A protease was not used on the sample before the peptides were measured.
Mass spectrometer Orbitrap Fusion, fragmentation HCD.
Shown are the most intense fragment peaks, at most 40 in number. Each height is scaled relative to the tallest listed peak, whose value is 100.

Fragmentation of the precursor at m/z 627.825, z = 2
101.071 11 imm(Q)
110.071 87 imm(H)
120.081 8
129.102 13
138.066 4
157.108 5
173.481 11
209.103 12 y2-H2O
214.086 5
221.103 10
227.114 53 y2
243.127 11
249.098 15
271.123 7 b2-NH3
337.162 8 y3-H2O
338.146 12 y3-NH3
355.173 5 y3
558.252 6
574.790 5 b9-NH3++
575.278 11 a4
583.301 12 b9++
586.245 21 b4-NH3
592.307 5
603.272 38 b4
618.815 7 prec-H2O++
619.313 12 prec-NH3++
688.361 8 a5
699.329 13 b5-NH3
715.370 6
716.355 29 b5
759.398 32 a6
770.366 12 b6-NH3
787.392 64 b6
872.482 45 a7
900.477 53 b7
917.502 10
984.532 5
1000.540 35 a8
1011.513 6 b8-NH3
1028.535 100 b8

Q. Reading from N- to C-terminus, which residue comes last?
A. Alanine, i.e. A.

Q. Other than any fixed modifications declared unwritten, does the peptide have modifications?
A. No reportable modification.

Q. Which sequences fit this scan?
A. RMWEIAIQHA
Estimated probability: 0.99

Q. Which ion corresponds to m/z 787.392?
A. m/z 787.392 = b6; the first 6 residues (RMWEIA), charge 1+.